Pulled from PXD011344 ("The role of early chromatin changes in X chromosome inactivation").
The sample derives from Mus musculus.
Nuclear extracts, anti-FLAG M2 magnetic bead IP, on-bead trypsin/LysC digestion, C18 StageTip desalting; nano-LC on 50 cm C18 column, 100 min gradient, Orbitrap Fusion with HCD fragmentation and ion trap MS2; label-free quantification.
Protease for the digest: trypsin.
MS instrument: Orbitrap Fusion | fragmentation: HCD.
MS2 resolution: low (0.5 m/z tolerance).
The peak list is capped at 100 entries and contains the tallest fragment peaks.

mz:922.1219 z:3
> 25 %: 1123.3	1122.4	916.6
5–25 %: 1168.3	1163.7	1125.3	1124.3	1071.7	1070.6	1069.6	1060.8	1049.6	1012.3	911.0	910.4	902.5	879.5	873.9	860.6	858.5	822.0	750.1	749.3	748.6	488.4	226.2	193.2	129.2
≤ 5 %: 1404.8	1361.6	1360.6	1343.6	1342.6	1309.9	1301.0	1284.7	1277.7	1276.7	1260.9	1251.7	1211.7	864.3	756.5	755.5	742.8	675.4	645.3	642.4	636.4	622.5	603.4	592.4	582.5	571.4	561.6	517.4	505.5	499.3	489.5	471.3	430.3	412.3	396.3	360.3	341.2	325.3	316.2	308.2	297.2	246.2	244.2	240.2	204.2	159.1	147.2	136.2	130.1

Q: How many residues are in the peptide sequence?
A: 24 residues.

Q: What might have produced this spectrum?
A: EGDKSQSAEIWEKLNFGNKDQNVK
Match confidence: almost certain

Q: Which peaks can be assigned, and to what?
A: 129.2 y1-H2O+, 147.2 y1+, 360.3 y3+, 412.3 b4-H2O+, 430.3 b4+, 471.3 y4-NH3+, 488.4 y4+, 489.5 y4+ isotope, 499.3 b5-H2O+, 517.4 b5+, 603.4 y5+, 645.3 b6+, 822.0 y21+++, 858.5 b15++, 860.6 y14++, 879.5 y23+++, 902.5 y8+, 1049.6 y9+, 1060.8 y18++, 1163.7 y10+, 1168.3 y20++, 1276.7 y11+, 1277.7 y11+ isotope, 1360.6 b12+, 1361.6 b12+ isotope, 1404.8 y12+

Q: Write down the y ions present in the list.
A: y1, y3, y4, y5, y8, y9, y10, y11, y12, y14, y18, y20, y21 and y23.

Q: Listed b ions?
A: b4, b5, b6, b12 and b15.

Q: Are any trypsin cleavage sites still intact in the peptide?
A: 3 missed, following K4, K13 and K19.